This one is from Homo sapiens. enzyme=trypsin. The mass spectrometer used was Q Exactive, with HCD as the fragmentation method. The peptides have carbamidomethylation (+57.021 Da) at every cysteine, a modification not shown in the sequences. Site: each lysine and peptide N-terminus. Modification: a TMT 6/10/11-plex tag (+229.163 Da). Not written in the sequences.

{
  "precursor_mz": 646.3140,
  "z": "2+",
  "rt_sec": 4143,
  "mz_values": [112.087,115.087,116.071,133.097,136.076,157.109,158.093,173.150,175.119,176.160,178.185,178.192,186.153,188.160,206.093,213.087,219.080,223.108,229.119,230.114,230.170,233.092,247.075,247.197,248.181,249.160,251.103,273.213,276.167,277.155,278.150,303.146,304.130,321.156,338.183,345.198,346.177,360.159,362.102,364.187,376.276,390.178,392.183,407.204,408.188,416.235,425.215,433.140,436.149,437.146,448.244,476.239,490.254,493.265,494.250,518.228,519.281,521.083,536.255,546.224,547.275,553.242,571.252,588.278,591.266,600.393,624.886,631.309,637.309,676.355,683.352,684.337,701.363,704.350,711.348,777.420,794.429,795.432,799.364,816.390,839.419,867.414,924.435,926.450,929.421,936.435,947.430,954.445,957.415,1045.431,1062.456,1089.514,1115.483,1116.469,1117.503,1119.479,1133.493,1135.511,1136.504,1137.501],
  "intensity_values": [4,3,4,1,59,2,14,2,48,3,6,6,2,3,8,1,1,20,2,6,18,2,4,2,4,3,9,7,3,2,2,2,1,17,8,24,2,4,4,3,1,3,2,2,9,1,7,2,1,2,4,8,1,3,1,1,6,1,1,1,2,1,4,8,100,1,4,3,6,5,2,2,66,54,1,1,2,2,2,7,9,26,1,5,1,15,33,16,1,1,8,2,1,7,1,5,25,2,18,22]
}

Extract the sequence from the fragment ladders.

Given a precursor m/z of 646.3140 and a charge of 2+, the neutral mass equals 1290.613 Da.

y series (read from the C-terminus; start 19.018, water plus a proton):
y1 175.119: +156.101 = R
y2 338.183: +163.064 = Y
y3 425.215: +87.032 = S
y4 588.278: +163.063 = Y
y5 701.363: +113.085 = L/I
y6 816.390: +115.027 = D
y7 947.430: +131.040 = M
Gap from the last y ion to MH+: 344.19 = D with the terminal +229.16

b ions: N-terminus first, starting mass one proton (1.007):
b1 345.198: +344.191 = D with the terminal +229.16
b2 476.239: +131.041 = M
b3 591.266: +115.027 = D
b4 704.350: +113.084 = L/I
b5 867.414: +163.064 = Y
b6 954.445: +87.031 = S
b7 1117.503: +163.058 = Y
Spacing between the final b ion and MH+ minus water: 156.11 = R

DMDLYSYR is the matched peptide, and its calculated mass is 1290.612 Da. The steps do not tell L from I, so the letters chosen there are not shown by the ladders.

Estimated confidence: very high, 99%
Peak assignments: 175.119 y1; 338.183 y2; 425.215 y3; 588.278 y4; 701.363 y5; 816.390 y6; 947.430 y7; 345.198 b1; 476.239 b2; 591.266 b3; 704.350 b4; 867.414 b5; 954.445 b6; 1117.503 b7; 157.109 y1-18; 158.093 y1-17; 321.156 y2-17; 407.204 y3-18; 408.188 y3-17; 571.252 y4-17; 683.352 y5-18; 684.337 y5-17; 799.364 y6-17; 929.421 y7-18; 936.435 b6-18; 448.244 a2; 676.355 a4; 839.419 a5; 926.450 a6; 1089.514 a7; 637.309 prec-18^2+; 219.080 MD-28 internal; 223.108 YS-28 internal; 229.119 DL internal; 233.092 YS-18 internal; 247.075 MD internal; 249.160 LY-28 internal; 251.103 YS internal; 277.155 LY internal; 346.177 LYS-18 internal; 360.159 MDL internal; 364.187 LYS internal; 392.183 DLY internal; 112.087 imm(R-17); 136.076 imm(Y); 230.170 intact tag